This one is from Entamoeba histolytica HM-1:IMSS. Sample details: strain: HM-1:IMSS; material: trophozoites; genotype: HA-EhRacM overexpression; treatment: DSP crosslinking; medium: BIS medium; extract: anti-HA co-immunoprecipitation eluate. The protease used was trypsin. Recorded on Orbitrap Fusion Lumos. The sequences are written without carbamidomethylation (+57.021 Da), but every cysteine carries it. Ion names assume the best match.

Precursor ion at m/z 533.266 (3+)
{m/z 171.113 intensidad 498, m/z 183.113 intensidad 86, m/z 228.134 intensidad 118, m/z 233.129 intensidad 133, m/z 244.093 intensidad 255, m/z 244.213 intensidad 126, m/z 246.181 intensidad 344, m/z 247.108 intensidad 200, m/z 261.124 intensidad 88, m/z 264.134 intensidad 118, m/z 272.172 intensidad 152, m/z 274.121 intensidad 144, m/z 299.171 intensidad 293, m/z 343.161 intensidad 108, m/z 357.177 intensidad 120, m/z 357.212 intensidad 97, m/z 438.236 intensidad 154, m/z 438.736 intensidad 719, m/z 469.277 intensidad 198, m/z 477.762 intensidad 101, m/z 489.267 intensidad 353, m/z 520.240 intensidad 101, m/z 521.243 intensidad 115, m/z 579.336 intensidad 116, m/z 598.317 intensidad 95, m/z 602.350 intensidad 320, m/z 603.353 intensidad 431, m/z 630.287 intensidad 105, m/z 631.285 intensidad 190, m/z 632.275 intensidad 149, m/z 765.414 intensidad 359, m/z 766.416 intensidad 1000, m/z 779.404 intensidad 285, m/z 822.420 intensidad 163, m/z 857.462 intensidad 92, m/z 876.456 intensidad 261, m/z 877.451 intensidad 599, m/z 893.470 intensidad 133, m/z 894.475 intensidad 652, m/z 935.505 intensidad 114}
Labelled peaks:
272.172  y2 +PR
579.336  y5 +GIH
822.420  y7 +NE
935.505  y8 +L
598.317  y10^2 +PY
274.121  b2 +LC
Ranked matches:
#1 LCEPYLNEGIHPR [90%]
Molecular formula: C70H108N20O21S
Bonds covered: 6 of 12
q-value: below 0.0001
Precursor neutral mass: 1596.776 Da